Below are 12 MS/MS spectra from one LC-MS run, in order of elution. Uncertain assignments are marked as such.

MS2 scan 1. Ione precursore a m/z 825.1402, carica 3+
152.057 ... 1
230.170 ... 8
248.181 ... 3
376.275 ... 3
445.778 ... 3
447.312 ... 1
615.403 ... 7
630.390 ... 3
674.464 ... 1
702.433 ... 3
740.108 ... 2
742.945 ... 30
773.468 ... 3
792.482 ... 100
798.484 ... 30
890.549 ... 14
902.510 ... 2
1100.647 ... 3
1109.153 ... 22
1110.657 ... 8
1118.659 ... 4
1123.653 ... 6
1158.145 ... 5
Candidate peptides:
#1 [TMT6plex]-SK[TMT6plex]FS[Phospho]PQK[TMT6plex]EASPAAK[TMT6plex] selected as M+1, confident
Monoisotopic mass: 2471.3961 Da | Bonds covered: 9 of 13 | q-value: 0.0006
Peak identities: 376.275 [y1] | 447.312 [y2] | 615.403 [y4] | 702.433 [y5] | 773.468 [y6] | 902.510 [y7] | 630.390 [y8^2] | 742.945 [y10^2] | 674.464 [b2] | 890.549 [b4-98] | 445.778 [b4-98^2] | 230.170 [cleaved tag]

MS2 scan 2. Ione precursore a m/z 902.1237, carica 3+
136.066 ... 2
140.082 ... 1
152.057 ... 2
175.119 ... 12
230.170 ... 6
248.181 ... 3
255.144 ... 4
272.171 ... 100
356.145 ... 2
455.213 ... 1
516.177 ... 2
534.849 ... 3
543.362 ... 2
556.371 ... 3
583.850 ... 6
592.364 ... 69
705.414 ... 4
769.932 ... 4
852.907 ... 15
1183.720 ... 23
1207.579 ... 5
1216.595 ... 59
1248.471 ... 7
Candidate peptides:
#1 [TMT6plex]-VRK[TMT6plex]PEDPEEC[Carbamidomethyl]PEEVYDPR selected as M+2, fairly confident
Monoisotopic mass: 2701.3423 Da | Bonds covered: 6 of 17 | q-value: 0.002
Peak identities: 175.119 [y1] | 272.171 [y2] | 534.849 [b5^2] | 1183.720 [b6] | 592.364 [b6^2] | 705.414 [b8^2] | 769.932 [b9^2] | 255.144 [y2-17] | 583.850 [b6-17^2] | 1207.579 [b16-17^2] | 356.145 [int PEE] | 455.213 [int PEEV] | 516.177 [int PEEC[Carbamidomethyl]] | 230.170 [cleaved tag]

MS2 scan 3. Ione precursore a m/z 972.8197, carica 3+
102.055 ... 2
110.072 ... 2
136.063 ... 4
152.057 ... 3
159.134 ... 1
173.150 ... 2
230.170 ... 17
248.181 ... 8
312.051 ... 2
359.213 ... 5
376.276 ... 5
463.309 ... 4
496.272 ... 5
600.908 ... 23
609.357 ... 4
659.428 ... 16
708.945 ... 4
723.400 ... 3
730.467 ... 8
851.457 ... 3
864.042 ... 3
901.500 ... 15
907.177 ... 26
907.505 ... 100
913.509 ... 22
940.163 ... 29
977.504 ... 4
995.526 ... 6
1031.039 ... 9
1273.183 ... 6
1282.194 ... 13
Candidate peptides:
#1 [TMT6plex]-EHLNQGS[Phospho]S[Phospho]QETDK[TMT6plex]LAPVSK[TMT6plex] selected as M+1, leaning
#2 [TMT6plex]-EHLNQGSS[Phospho]QET[Phospho]DK[TMT6plex]LAPVSK[TMT6plex] selected as M+1, doubtful
#3 [TMT6plex]-EHLNQGS[Phospho]SQET[Phospho]DK[TMT6plex]LAPVSK[TMT6plex] selected as M+1, doubtful
Peak identities (first sequence): 376.276 [y1] | 463.309 [y2] | 659.428 [y4] | 730.467 [y5] | 600.908 [y7^2] | 708.945 [y9^2] | 359.213 [b1] | 496.272 [b2] | 609.357 [b3] | 723.400 [b4] | 851.457 [b5] | 977.504 [b7-98] | 102.055 [immonium E] | 110.072 [immonium H] | 230.170 [cleaved tag]

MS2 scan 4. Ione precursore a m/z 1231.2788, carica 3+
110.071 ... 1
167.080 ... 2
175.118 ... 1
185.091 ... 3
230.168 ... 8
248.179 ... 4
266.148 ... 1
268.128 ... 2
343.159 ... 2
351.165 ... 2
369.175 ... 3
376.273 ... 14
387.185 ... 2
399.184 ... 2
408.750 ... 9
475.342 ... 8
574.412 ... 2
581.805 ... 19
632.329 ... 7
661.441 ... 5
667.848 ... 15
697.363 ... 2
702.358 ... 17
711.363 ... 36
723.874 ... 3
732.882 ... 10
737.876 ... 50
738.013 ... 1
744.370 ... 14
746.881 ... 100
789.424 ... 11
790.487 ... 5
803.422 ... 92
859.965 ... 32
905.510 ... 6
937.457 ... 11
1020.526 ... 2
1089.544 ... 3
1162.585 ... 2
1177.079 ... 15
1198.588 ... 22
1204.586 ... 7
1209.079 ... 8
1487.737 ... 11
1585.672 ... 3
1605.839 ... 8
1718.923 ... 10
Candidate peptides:
#1 [TMT6plex]-NK[TMT6plex]DSGSDTASAIIPSTTPSVDS[Phospho]DDESVVK[TMT6plex] selected as M+2, fairly confident
#2 [TMT6plex]-NK[TMT6plex]DSGSDTASAIIPSTTPS[Phospho]VDSDDESVVK[TMT6plex] selected as M+2, doubtful
Monoisotopic mass: 3688.8177 Da | Bonds covered: 15 of 28
Peak identities (first sequence): 376.273 [y1] | 475.342 [y2] | 574.412 [y3] | 661.441 [y4] | 790.487 [y5] | 905.510 [y6] | 1020.526 [y7] | 408.750 [b3^2] | 581.805 [b7^2] | 632.329 [b8^2] | 667.848 [b9^2] | 711.363 [b10^2] | 746.881 [b11^2] | 1605.839 [b12] | 803.422 [b12^2] | 1718.923 [b13] | 859.965 [b13^2] | 1204.586 [y9-98] | 1487.737 [y12-98] | 744.370 [y12-98^2] | 937.457 [y16-98^2] | 702.358 [b10-18^2] | 737.876 [b11-18^2] | 167.080 [int PS-18] | 185.091 [int PS] | 387.185 [int PSTT] | 399.184 [int PSVD] | 230.168 [cleaved tag]

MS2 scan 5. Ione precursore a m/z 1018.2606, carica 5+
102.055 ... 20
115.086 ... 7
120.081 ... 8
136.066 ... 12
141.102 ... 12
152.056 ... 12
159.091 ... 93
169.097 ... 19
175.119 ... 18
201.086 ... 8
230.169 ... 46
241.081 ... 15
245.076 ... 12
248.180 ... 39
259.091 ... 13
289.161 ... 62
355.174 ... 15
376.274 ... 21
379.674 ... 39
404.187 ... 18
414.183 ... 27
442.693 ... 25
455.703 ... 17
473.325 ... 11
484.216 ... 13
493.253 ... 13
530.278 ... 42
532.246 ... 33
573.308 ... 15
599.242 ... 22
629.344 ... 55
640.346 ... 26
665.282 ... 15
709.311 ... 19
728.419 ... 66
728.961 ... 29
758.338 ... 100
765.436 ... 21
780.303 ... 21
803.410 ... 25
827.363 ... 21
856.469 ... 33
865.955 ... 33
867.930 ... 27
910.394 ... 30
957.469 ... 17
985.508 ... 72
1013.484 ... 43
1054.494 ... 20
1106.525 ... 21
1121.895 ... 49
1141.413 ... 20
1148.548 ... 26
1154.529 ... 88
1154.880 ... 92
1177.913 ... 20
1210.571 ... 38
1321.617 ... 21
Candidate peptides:
#1 [TMT6plex]-GQDVVQEWQETS[Phospho]PTREEPAGEQK[TMT6plex]ELAPAWEDTS[Phospho]PEQDNR selected as M+2, leaning
#2 [TMT6plex]-GQDVVQEWQET[Phospho]SPTREEPAGEQK[TMT6plex]ELAPAWEDTS[Phospho]PEQDNR selected as M+2, doubtful
#3 [TMT6plex]-GQDVVQEWQETSPT[Phospho]REEPAGEQK[TMT6plex]ELAPAWEDTS[Phospho]PEQDNR selected as M+2, doubtful
Peak identities (first sequence): 175.119 [y1] | 289.161 [y2] | 404.187 [y3] | 532.246 [y4] | 758.338 [y6] | 379.674 [y6^2] | 1141.413 [y9] | 530.278 [b3] | 629.344 [b4] | 728.419 [b5] | 856.469 [b6] | 985.508 [b7] | 1210.571 [b28^3] | 827.363 [y7-98] | 414.183 [y7-98^2] | 141.102 [int PA-28] | 169.097 [int PA] | 241.081 [int EE-18] | 245.076 [int ED] | 259.091 [int EE] | 355.174 [int PAW] | 484.216 [int PAWE] | 599.242 [int PAWED] | 102.055 [immonium E] | 159.091 [immonium W] | 230.169 [cleaved tag]

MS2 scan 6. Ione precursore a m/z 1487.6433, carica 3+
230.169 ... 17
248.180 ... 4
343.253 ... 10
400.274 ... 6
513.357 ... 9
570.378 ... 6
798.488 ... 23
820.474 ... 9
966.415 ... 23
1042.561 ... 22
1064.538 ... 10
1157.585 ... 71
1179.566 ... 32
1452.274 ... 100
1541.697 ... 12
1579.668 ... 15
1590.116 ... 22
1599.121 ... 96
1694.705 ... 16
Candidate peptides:
#1 [TMT6plex]-LGLGIDEDDPTADDTS[Phospho]AAVTEEMPPLEGDDDTSRMEEVD selected as M+1, doubtful
#2 [TMT6plex]-LGLGIDEDDPTADDT[Phospho]SAAVTEEMPPLEGDDDTSRMEEVD selected as M+1, doubtful
#3 [TMT6plex]-LGLGIDEDDPTADDTSAAVT[Phospho]EEMPPLEGDDDTSRMEEVD selected as M+1, doubtful
#4 [TMT6plex]-LGLGIDEDDPT[Phospho]ADDTSAAVTEEMPPLEGDDDTSRMEEVD selected as M+1, doubtful
Peak identities (first sequence): 966.415 [y8] | 343.253 [b1] | 400.274 [b2] | 513.357 [b3] | 570.378 [b4] | 798.488 [b6] | 1042.561 [b8] | 1157.585 [b9] | 230.169 [cleaved tag]

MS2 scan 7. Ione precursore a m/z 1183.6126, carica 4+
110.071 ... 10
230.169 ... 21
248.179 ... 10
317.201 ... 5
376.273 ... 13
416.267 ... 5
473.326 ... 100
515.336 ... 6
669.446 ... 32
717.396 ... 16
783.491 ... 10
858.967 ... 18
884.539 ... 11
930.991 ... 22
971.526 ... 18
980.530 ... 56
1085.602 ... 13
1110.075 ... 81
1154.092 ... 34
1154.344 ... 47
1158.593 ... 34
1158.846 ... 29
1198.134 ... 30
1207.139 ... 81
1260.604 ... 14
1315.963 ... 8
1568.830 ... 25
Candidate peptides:
#1 [TMT6plex]-SVVSDLEADDVK[TMT6plex]GSVPLSSS[Phospho]PPATHFPDETEITNPVPK[TMT6plex] selected as M+2, leaning
#2 [TMT6plex]-SVVSDLEADDVK[TMT6plex]GSVPLS[Phospho]SSPPATHFPDETEITNPVPK[TMT6plex] selected as M+2, doubtful
Peak identities (first sequence): 376.273 [y1] | 473.326 [y2] | 669.446 [y4] | 783.491 [y5] | 884.539 [y6] | 1568.830 [y12] | 1110.075 [y18^2] | 317.201 [b1] | 416.267 [b2] | 515.336 [b3] | 717.396 [b5] | 1260.604 [b10] | 858.967 [b12^2] | 930.991 [b14^2] | 980.530 [b15^2] | 1085.602 [b17^2] | 971.526 [b15-18^2] | 1207.139 [b20-98^2] | 110.071 [immonium H] | 230.169 [cleaved tag]

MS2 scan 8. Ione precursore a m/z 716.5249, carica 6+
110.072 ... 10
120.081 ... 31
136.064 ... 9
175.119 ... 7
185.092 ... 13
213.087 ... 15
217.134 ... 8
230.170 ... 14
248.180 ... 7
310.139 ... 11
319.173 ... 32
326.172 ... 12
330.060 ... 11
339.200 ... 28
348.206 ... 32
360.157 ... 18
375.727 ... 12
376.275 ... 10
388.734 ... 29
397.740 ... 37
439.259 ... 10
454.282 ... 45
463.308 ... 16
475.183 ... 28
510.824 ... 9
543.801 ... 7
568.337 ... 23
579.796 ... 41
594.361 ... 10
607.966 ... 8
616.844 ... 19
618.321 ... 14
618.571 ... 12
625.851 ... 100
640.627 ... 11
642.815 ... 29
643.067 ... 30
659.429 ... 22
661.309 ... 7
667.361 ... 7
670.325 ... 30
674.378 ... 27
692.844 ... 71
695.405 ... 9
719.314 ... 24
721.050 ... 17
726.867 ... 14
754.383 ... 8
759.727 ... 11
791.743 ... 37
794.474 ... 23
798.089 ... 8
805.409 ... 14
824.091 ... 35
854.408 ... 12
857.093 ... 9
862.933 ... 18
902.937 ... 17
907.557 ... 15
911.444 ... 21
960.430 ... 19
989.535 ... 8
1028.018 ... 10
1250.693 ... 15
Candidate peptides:
#1 [TMT6plex]-INHTVILDDPFDDPPDLLIPDRS[Phospho]PEPTREQLDSGR selected as M+2, fairly confident
Monoisotopic mass: 4291.1001 Da | Bonds covered: 14 of 34 | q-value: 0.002
Peak identities: 175.119 [y1] | 319.173 [y3] | 579.796 [y10^2] | 692.844 [y12^2] | 960.430 [y16^2] | 640.627 [y16^3] | 594.361 [b3] | 695.405 [b4] | 348.206 [b4^2] | 794.474 [b5] | 397.740 [b5^2] | 907.557 [b6] | 454.282 [b6^2] | 510.824 [b7^2] | 568.337 [b8^2] | 1250.693 [b9] | 625.851 [b9^2] | 674.378 [b10^2] | 862.933 [b13^2] | 911.444 [y16-98^2] | 339.200 [b4-18^2] | 388.734 [b5-18^2] | 616.844 [b9-18^2] | 185.092 [int DP-28] | 213.087 [int DP] | 310.139 [int DPP] | 326.172 [int PDL] | 360.157 [int DPF] | 475.183 [int DDPF] | 110.072 [immonium H] | 120.081 [immonium F] | 230.170 [cleaved tag]

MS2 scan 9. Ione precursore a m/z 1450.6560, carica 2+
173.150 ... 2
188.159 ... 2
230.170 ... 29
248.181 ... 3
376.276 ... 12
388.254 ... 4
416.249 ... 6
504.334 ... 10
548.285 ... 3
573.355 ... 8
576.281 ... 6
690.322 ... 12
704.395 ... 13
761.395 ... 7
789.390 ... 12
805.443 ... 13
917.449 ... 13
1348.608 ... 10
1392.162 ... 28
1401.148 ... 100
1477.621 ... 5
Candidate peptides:
#1 [TMT6plex]-WC[Carbamidomethyl]NVQSTQDEFEELTMS[Phospho]QK[TMT6plex] selected as M+2, confident
Monoisotopic mass: 2897.3019 Da | Bonds covered: 8 of 18
Peak identities: 376.276 [y1] | 504.334 [y2] | 416.249 [b1] | 576.281 [b2] | 690.322 [b3] | 789.390 [b4] | 917.449 [b5] | 1348.608 [b9] | 573.355 [y3-98] | 704.395 [y4-98] | 805.443 [y5-98] | 388.254 [a1] | 548.285 [a2] | 761.395 [a4] | 230.170 [cleaved tag]

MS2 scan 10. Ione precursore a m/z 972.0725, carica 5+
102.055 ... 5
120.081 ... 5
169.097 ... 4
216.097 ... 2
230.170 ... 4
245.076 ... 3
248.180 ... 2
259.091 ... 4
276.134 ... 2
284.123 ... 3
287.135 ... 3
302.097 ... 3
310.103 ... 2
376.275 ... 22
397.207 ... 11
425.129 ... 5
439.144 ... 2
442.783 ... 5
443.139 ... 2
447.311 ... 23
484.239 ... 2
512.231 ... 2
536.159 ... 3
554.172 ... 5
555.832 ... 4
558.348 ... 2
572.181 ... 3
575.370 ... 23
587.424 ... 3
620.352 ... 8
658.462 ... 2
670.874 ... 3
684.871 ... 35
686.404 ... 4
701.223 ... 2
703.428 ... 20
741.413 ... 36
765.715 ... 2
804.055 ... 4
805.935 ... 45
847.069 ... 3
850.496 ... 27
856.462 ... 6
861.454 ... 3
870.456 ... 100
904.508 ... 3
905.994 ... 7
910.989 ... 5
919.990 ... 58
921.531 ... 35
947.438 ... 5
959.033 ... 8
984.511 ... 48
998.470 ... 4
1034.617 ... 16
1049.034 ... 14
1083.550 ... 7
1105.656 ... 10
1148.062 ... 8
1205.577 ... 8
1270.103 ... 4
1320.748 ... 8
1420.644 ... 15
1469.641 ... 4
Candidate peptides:
#1 [TMT6plex]-K[TMT6plex]APEPEEEIEEVEES[Phospho]EDEGEDPALDSLSQAIAFQQAK[TMT6plex] selected as M+2, confident
Monoisotopic mass: 4853.3152 Da | Bonds covered: 22 of 36 | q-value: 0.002
Peak identities: 376.275 [y1] | 447.311 [y2] | 575.370 [y3] | 703.428 [y4] | 850.496 [y5] | 921.531 [y6] | 1034.617 [y7] | 1105.656 [y8] | 1320.748 [y10] | 959.033 [y16^2] | 587.424 [b1] | 658.462 [b2] | 442.783 [b4^2] | 555.832 [b6^2] | 620.352 [b7^2] | 684.871 [b8^2] | 741.413 [b9^2] | 805.935 [b10^2] | 870.456 [b11^2] | 919.990 [b12^2] | 984.511 [b13^2] | 1049.034 [b14^2] | 1469.641 [b21^2] | 558.348 [y3-17] | 686.404 [y4-17] | 904.508 [y6-17] | 861.454 [b11-18^2] | 910.989 [b12-18^2] | 1083.550 [b15-98^2] | 1148.062 [b16-98^2] | 1205.577 [b17-98^2] | 1270.103 [b18-98^2] | 1420.644 [b21-98^2] | 169.097 [int AP] | 216.097 [int SQ] | 245.076 [int ED] | 259.091 [int EE] | 276.134 [int FQ] | 284.123 [int DPA] | 287.135 [int SQA] | 302.097 [int DEG] | 397.207 [int DPAL] | 484.239 [int PALDS] | 102.055 [immonium E] | 120.081 [immonium F] | 230.170 [cleaved tag]

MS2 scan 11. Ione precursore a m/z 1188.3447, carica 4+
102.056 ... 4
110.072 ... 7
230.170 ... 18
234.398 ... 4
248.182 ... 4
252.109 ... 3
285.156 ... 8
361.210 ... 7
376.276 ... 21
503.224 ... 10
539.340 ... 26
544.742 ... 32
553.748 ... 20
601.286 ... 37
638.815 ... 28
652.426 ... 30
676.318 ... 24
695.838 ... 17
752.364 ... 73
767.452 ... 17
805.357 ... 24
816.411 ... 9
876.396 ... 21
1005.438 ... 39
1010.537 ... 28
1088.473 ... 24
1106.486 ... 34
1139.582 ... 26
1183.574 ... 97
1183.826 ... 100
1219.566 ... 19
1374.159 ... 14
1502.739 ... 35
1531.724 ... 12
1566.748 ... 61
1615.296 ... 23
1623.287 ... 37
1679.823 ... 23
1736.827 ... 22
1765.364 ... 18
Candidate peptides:
#1 [TMT6plex]-MAEDEAETIGNLIEEC[Carbamidomethyl]GGLEK[TMT6plex]IEQLQNHENEDIYK[TMT6plex] selected as M+1, fairly confident
Monoisotopic mass: 4748.3406 Da | Bonds covered: 17 of 34 | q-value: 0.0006
Peak identities: 376.276 [y1] | 539.340 [y2] | 652.426 [y3] | 767.452 [y4] | 1010.537 [y6] | 1139.582 [y7] | 638.815 [y8^2] | 695.838 [y9^2] | 816.411 [y11^2] | 1502.739 [y21^2] | 361.210 [b1] | 676.318 [b4] | 805.357 [b5] | 876.396 [b6] | 1005.438 [b7] | 1106.486 [b8] | 1219.566 [b9] | 1615.296 [y23-17^2] | 1088.473 [b8-18] | 1183.574 [parent-18^4] | 1183.826 [parent-17^4] | 252.109 [int NH] | 285.156 [int IGN] | 102.056 [immonium E] | 110.072 [immonium H] | 230.170 [cleaved tag]

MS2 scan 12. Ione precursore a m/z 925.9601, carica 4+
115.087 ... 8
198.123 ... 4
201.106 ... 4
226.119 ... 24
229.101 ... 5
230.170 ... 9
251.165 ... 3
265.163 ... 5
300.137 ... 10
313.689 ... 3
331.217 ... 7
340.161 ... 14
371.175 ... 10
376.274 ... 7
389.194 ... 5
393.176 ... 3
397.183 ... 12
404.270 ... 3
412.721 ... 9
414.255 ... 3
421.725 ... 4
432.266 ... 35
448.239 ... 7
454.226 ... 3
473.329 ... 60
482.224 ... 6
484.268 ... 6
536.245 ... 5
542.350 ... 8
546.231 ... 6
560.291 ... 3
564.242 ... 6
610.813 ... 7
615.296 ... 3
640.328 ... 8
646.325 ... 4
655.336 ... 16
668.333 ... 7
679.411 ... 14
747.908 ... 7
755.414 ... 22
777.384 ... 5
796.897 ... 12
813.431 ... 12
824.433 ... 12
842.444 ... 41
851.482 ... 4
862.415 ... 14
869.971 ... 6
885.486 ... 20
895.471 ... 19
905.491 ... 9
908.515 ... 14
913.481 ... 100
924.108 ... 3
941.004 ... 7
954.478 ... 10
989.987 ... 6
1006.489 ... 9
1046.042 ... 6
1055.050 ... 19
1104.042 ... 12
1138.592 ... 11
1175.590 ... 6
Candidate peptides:
#1 [TMT6plex]-TTPPESAPQNGPSPMAALMSVADTLGTAHS[Phospho]PK[TMT6plex] selected as M+1, fairly confident
#2 [TMT6plex]-TTPPESAPQN[Deamidated]GPSPMAALMSVADTLGTAHS[Phospho]PK[TMT6plex], doubtful
Monoisotopic mass: 3698.8091 Da | Bonds covered: 19 of 31 | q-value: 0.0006
Peak identities (first sequence): 376.274 [y1] | 473.329 [y2] | 640.328 [y3] | 777.384 [y4] | 389.194 [y4^2] | 1006.489 [y7] | 560.291 [y8^2] | 610.813 [y9^2] | 668.333 [y10^2] | 796.897 [y13^2] | 862.415 [y14^2] | 954.478 [y16^2] | 989.987 [y17^2] | 1104.042 [y19^2] | 331.217 [b1] | 432.266 [b2] | 755.414 [b5] | 842.444 [b6] | 913.481 [b7] | 1138.592 [b9] | 542.350 [y3-98] | 679.411 [y4-98] | 908.515 [y7-98] | 747.908 [y13-98^2] | 813.431 [y14-98^2] | 869.971 [y15-98^2] | 905.491 [y16-98^2] | 941.004 [y17-98^2] | 1055.050 [y19-98^2] | 414.255 [b2-18] | 824.433 [b6-18] | 895.471 [b7-18] | 404.270 [a2] | 885.486 [a7] | 198.123 [int PQ-28] | 201.106 [int PM-28] | 226.119 [int PQ] | 229.101 [int PM] | 300.137 [int PMA] | 340.161 [int PQN] | 371.175 [int PMAA] | 397.183 [int PQNG] | 482.224 [int PPESA] | 615.296 [int PMAALM] | 230.170 [cleaved tag]

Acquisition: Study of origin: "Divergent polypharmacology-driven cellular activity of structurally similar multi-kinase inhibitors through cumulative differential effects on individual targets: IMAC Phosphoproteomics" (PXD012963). The sample derives from Homo sapiens. The study compares two structurally related multi-kinase inhibitors, foretinib and cabozantinib, in lung cancer cells to explain their different anticancer activity. This dataset holds IMAC phosphoproteomics of H1155 cells treated with either drug or DMSO in duplicate, with all six samples combined in one TMT 6-plex pool and split into fractions. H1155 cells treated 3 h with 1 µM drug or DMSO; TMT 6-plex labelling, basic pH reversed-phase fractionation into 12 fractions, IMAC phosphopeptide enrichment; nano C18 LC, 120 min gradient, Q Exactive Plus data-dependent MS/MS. The digesting enzyme was trypsin.